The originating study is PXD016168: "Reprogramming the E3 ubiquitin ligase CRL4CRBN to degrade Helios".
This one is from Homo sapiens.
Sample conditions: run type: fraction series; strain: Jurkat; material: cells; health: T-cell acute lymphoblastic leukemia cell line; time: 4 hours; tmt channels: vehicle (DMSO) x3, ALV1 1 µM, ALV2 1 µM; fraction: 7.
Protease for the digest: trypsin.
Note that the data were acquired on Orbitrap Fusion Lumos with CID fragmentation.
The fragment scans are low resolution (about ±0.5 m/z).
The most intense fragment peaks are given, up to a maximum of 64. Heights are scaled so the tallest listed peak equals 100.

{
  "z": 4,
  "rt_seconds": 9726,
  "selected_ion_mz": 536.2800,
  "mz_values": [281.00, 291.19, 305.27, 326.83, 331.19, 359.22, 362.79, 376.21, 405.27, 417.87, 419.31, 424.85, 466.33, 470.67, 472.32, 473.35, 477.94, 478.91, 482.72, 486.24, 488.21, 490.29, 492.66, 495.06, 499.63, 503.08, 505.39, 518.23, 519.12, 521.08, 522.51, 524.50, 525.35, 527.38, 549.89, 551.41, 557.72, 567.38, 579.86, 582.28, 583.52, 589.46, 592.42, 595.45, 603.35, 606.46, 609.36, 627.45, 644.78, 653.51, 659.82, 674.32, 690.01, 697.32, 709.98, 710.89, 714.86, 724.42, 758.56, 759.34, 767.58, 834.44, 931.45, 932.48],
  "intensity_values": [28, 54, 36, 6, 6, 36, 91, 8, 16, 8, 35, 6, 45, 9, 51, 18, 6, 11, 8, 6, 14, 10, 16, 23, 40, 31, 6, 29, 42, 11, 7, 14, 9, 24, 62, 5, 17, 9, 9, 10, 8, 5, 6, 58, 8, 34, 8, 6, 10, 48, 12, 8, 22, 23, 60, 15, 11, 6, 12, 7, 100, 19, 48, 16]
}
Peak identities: y4 = 582.28; y5 +D = 697.32; y6 +H = 834.44; y6^2 = 417.87; y7 +P = 931.45; y7^2 = 466.33; y9^2 +NL = 579.86; y10^2 +F = 653.51; y11^2 +L = 709.98; y12^2 +D = 767.58; y14^3 +LH = 595.45; b1 +(tmt)-E = 359.22; b2 +L = 472.32; b3 +H = 609.36; b3^2 = 305.27; b4 +D = 724.42; b4^2 = 362.79; b5^2 +L = 419.31; b7^2 +FN = 549.89; b8^2 +L = 606.46; y12-18^2 = 758.56; a1 = 331.19; b2 M+1 = 473.35; y7 M+1 = 932.48
Peptide matches:
  (tmt)-ELHDLFNLPHDRPYF 99%
Molecular formula: C98[13C]4H145N24[15N]O26; Precursor mass error: +0.6 ppm; Cleavages seen: 11 of 14; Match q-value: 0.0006; Taxon: Homo sapiens; Neutral mass: 2141.091 Da; Peptide ends: one end was not made by the enzyme; Stretches of unproven order: R12-F15